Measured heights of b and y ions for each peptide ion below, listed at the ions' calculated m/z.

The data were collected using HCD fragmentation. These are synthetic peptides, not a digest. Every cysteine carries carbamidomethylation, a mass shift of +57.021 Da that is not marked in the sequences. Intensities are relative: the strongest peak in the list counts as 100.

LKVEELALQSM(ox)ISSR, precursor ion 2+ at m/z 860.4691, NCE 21
175.119	13	y1+
242.186	33	b2+
262.151	15	y2+
341.255	15	b3+
349.183	44	y3+
462.267	18	y4+
470.297	8	b4+
599.340	28	b5+
609.302	23	y5+
696.334	90	y6+
712.424	55	b6+
783.461	59	b7+
803.927	10	y14++
824.393	100	y7+
896.545	81	b8+
937.477	73	y8+
1008.514	74	y9+
1024.604	59	b9+
1111.636	15	b10+
1121.598	31	y10+
1250.641	18	y11+
1258.671	12	b11+
1371.755	32	b12+
1379.683	32	y12+
1458.787	13	b13+
1478.752	47	y13+
1545.819	7	b14+

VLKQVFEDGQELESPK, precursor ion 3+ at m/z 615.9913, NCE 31
147.113	12	y1+
213.160	25	b2+
244.166	80	y2+
287.166	3	y5++
331.198	72	y3+
341.255	7	b3+
422.750	2	b7++
460.240	42	y4+
469.313	32	b4+
480.263	5	b8++
508.774	3	b9++
568.382	43	b5+
572.803	4	b10++
573.324	72	y5+
637.325	3	b11++
639.796	3	y11++
702.367	100	y6+
715.450	19	b6+
817.407	34	y14++
830.425	17	y7+
844.493	10	b7+
873.949	6	y15++
887.447	41	y8+
959.520	9	b8+
1002.474	60	y9+
1016.541	5	b9+
1131.516	29	y10+
1144.600	4	b10+
1278.585	12	y11+
1377.653	9	y12+

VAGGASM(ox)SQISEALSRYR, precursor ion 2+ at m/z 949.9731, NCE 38
171.113	19	b2+
175.119	100	y1+
228.134	17	b3+
285.156	14	b4+
338.182	49	y2+
494.283	11	y3+
547.801	10	y9++
581.315	11	y4+
611.831	35	y10++
655.347	46	y11++
765.437	49	y6+
900.439	33	y17++
981.511	48	y8+

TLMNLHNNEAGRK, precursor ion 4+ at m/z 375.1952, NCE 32
147.113	53	y1+
215.139	21	b2+
216.140	19	y4++
303.214	10	y2+
360.235	41	y3+
394.704	9	y7++
431.272	66	y4+
451.223	10	b12+++
463.234	88	y8++
519.776	24	y9++
560.315	24	y5+
576.797	41	y10++
642.317	24	y11++
674.358	38	y6+
788.401	100	y7+
925.460	36	y8+

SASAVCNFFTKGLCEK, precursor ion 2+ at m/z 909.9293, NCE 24
147.113	15	y1+
159.076	9	b2+
246.108	11	b3+
276.155	15	y2+
317.146	44	b4+
416.214	34	b5+
436.186	47	y3+
549.270	9	y4+
576.245	8	b6+
606.292	53	y5+
635.798	4	b12++
690.288	5	b7+
702.326	52	y11++
734.387	26	y6+
751.860	50	y12++
787.379	42	y13++
830.895	98	y14++
835.434	35	y7+
836.877	8	b15++
837.356	20	b8+
866.413	10	y15++
982.503	44	y8+
984.424	7	b9+
1085.472	9	b10+
1129.571	28	y9+
1213.567	12	b11+
1243.614	43	y10+
1383.673	23	b13+
1403.645	100	y11+
1502.713	26	y12+
1543.703	7	b14+
1573.750	4	y13+
1660.782	4	y14+
1672.746	10	b15+

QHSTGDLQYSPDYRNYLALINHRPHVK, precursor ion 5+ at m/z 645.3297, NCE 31
147.113	26	y1+
246.181	18	y2+
266.125	19	b2+
313.630	16	b6++
334.198	5	y8+++
353.157	7	b3+
370.172	33	b7++
383.240	3	y3+
387.230	7	y6++
434.201	13	b8++
444.252	12	y7++
454.204	4	b4+
480.293	23	y4+
500.794	13	y8++
511.226	7	b5+
515.733	4	b9++
557.336	12	y9++
559.249	1	b10++
577.669	1	y14+++
592.854	20	y10++
626.253	80	b6+
632.023	74	y15+++
636.394	9	y5+
649.396	6	y11++
670.366	13	y16+++
702.717	95	y17+++
731.727	71	y18+++
739.337	43	b7+
773.453	12	y6+
786.082	100	y19+++
828.768	12	y20+++
867.396	28	b8+
887.496	21	y7+
947.532	5	y15++
1000.580	10	y8+
1030.459	3	b9+
1053.571	8	y17++
1097.087	2	y18++
1113.664	4	y9+
1184.701	3	y10+

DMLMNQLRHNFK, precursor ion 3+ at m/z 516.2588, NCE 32
147.113	6	y1+
247.075	27	b2+
294.181	7	y2+
360.159	4	b3+
407.738	1	y6++
408.224	5	y3+
471.767	3	y7++
528.789	26	y8++
545.283	4	y4+
594.309	76	y9++
650.851	100	y10++
701.384	5	y5+
716.371	3	y11++
814.468	3	y6+
942.527	2	y7+
1056.570	5	y8+
1187.610	1	y9+

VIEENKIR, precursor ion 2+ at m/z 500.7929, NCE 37
175.119	13	y1+
213.160	13	b2+
265.674	2	y4++
288.203	6	y2+
330.195	1	y5++
342.202	1	b3+
394.717	5	y6++
416.298	4	y3+
451.259	11	y7++
530.341	17	y4+
659.383	29	y5+
788.426	100	y6+
901.510	17	y7+

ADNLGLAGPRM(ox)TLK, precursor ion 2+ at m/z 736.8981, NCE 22
147.113	15	y1+
301.114	5	b3+
414.198	4	b4+
471.220	6	b5+
530.303	8	y10++
607.303	5	b12++
643.866	100	y12++
761.434	6	y6+
818.455	29	y7+
889.492	17	y8+
1059.598	18	y10+
1213.599	5	b12+
1326.683	17	b13+

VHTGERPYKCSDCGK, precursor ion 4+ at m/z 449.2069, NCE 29
147.113	8	y1+
204.134	6	y2+
237.135	45	b2+
338.182	3	b3+
340.677	2	b6++
363.631	9	y6++
364.165	21	y3+
372.160	1	y9+++
389.204	1	b7++
395.204	3	b4+
410.201	4	b10+++
424.194	4	y10+++
427.678	2	y7++
439.212	3	b11+++
470.735	2	b8++
477.554	2	b12+++
479.192	10	y4+
486.215	10	y12+++
509.210	1	y8++
519.898	100	y13+++
524.246	2	b5+
530.898	1	b13+++
534.783	1	b9++
549.905	5	b14+++
557.736	8	y9++
565.584	46	y14+++
635.787	3	y10++
700.308	5	y11++
726.255	15	y6+
728.819	17	y12++
779.343	9	y13++
854.349	1	y7+

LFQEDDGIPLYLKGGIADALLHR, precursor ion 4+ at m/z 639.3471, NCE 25
175.119	2	y1+
261.160	19	b2+
305.195	4	y5++
312.178	4	y2+
362.709	1	y6++
389.218	10	b3+
398.227	2	y7++
425.262	8	y3+
511.791	2	y10++
518.261	4	b4+
538.346	3	y4+
546.323	67	y15+++
575.838	4	y11++
584.017	1	y16+++
603.024	4	y17+++
609.383	3	y5+
632.380	2	y12++
641.367	3	y18+++
679.709	11	y19+++
713.912	10	y13++
722.723	16	y20+++
724.410	3	y6+
748.315	2	b6+
765.409	25	y21+++
770.454	4	y14++
795.447	4	y7+
805.336	12	b7+
814.432	4	y22+++
818.980	100	y15++
880.467	3	b16++
904.033	3	y17++
918.420	9	b8+
961.547	2	y18++
973.499	2	b18++
1009.017	1	b19++
1019.060	3	y19++
1022.574	3	y10+
1083.581	4	y20++

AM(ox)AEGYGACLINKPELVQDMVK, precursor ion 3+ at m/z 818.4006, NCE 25
147.113	3	y1+
219.080	51	b2+
246.181	2	y2+
290.117	22	b3+
377.222	4	y3+
419.159	14	b4+
476.181	2	b5+
492.249	2	y4+
529.781	3	y9++
593.829	7	y10++
620.307	4	y5+
639.244	6	b6+
650.850	5	y11++
696.266	2	b7+
707.392	4	y12++
719.376	2	y6+
763.934	3	y13++
832.460	2	y7+
843.950	8	y14++
879.468	7	y15++
907.979	51	y16++
989.510	22	y17++
1018.021	68	y18++
1058.555	17	y9+
1082.542	37	y19++
1118.061	100	y20++
1186.650	3	y10+
1300.693	6	y11+